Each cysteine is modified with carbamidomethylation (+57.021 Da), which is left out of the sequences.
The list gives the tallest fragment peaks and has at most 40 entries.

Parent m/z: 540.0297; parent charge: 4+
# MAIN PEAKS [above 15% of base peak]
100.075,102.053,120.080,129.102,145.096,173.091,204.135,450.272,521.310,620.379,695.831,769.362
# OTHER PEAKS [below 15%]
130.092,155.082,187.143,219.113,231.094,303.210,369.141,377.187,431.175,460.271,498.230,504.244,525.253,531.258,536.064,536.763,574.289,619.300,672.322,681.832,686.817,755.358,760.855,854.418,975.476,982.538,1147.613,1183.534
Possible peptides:
1. ATEEQLKTVM(+15.99)ENFVAFVGK, probability 0.99
Calculated mass: 2156.0824 Da | Precursor mass error: +3.4 ppm | Matched intensity: 65% | Cleavages seen: 9 of 18 | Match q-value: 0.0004 | Order taken from the database: A1-T2, Q5-L6, K7-M10, E11-N12, F16-V17, G18-K19
Peaks accounted for: 521.310 y5, 120.080 immonium F, 129.102 y1-H2O, 769.362 b13++, 145.096 a2, 204.135 y2, 450.272 y4, 620.379 y6, 695.831 b12++, 173.091 b2, 155.082 b2-H2O, 760.855 b13-NH3++, 854.418 b15++, 574.289 b10++, 219.113 internal AF, 431.175 b4, 672.322 b6

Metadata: Cleaved with trypsin. Frag. method: HCD.